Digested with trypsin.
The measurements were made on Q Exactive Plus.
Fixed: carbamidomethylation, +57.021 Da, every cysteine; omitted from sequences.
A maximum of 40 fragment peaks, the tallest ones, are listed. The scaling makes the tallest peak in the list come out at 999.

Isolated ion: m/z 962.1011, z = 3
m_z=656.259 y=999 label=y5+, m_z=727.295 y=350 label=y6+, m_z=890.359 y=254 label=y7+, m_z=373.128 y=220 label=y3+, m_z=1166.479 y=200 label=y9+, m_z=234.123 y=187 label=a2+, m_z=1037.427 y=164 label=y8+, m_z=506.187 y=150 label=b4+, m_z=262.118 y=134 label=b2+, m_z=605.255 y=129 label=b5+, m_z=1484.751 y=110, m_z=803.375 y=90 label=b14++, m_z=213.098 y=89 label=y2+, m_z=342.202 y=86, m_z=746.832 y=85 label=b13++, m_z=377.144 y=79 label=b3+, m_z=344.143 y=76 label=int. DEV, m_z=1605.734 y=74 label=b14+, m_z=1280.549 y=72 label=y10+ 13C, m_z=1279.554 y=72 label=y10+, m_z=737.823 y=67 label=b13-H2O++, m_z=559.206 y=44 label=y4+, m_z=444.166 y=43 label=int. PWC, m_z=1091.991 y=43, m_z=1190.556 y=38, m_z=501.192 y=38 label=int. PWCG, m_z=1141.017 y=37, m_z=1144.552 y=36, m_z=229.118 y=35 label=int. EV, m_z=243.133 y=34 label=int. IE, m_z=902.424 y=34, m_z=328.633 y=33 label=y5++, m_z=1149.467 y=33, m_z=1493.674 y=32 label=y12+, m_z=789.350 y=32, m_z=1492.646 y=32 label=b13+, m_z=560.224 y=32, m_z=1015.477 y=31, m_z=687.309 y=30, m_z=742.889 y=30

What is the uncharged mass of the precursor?
The calculation (m/z − 1.00728) × 3 returns 2883.281 Da.

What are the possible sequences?
NFDEVVTNNDKDTLIEFYAPWCGH (confident)

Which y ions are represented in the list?
y2, y3, y4, y5, y6, y7, y8, y9, y10 and y12.